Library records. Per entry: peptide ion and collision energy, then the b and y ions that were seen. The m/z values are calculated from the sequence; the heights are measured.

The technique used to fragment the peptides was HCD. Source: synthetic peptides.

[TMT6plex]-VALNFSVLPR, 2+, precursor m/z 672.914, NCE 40
175.1190 49 y1
272.1717 78 y2
329.2386 100 b1
385.2558 19 y3
400.2757 99 b2
484.3242 12 y4
513.3598 51 b3
571.3562 16 y5
627.4027 92 b4
718.4246 17 y6
774.4711 25 b5
832.4676 27 y7
861.5032 62 b6
945.5516 17 y8
960.5716 24 b7
1016.5887 50 y9
1073.6556 9 b8

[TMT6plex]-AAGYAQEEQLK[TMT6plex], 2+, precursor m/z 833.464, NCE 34
301.2073 86 b1
372.2444 47 b2
376.2757 100 y1
429.2659 76 b3
489.3598 44 y2
592.3292 75 b4
617.4184 38 y3
663.3663 62 b5
746.4610 27 y4
791.4249 41 b6
875.5035 24 y5
920.4675 52 b7
1003.5621 17 y6
1049.5101 49 b8
1074.5992 19 y7
1177.5687 38 b9
1237.6626 9 y8
1290.6527 15 b10
1294.6841 14 y9
1365.7212 20 y10

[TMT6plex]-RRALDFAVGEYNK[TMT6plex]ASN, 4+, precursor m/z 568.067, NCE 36
133.0608 65 y1
220.0928 39 y2
271.6898 2 b2(2+)
281.1784 2 b5(3+)
291.1299 9 y3
330.2012 2 b6(3+)
353.8802 6 b7(3+)
363.7504 3 b4(2+)
386.2713 3 b1
386.9030 2 b8(3+)
405.9102 7 b9(3+)
421.2639 96 b5(2+)
448.9244 14 b10(3+)
494.7981 9 b6(2+)
503.2788 3 b11(3+)
530.3167 39 b7(2+)
541.2931 6 b12(3+)
579.8509 26 b8(2+)
608.3616 37 b9(2+)
648.3878 11 y4
660.3791 83 b13(3+)
672.8829 100 b10(2+)
684.0581 35 b14(3+)
713.0688 15 b15(3+)
754.4146 16 b11(2+)
762.4307 6 y5
811.4360 7 b12(2+)
841.5206 2 b5
925.4941 1 y6

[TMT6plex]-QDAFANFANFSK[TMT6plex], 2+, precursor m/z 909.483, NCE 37
358.2288 29 b1
376.2757 52 y1
463.3078 38 y2
473.2557 100 b2
544.2928 45 b3
610.3762 28 y3
691.3613 43 b4
724.4191 30 y4
762.3984 31 b5
795.4562 30 y5
876.4413 45 b6
942.5247 19 y6
1023.5097 24 b7
1056.5675 22 y7
1094.5469 17 b8
1127.6046 20 y8
1208.5897 17 b9
1274.6731 12 y9
1345.7102 16 y10
1355.6582 7 b10
1442.6902 4 b11

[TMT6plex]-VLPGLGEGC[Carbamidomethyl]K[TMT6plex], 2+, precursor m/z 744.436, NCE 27
329.2386 46 b1
376.2757 5 y1
442.3227 100 b2
523.7787 25 y8(2+)
536.3064 1 y2
539.3754 2 b3
580.3207 27 y9(2+)
593.3278 13 y3
596.3969 3 b4
709.4810 9 b5
766.5024 2 b6
779.3919 14 y5
892.4760 2 y6
895.5450 7 b7
949.4974 5 y7
1046.5502 76 y8
1112.5972 2 b9
1159.6343 23 y9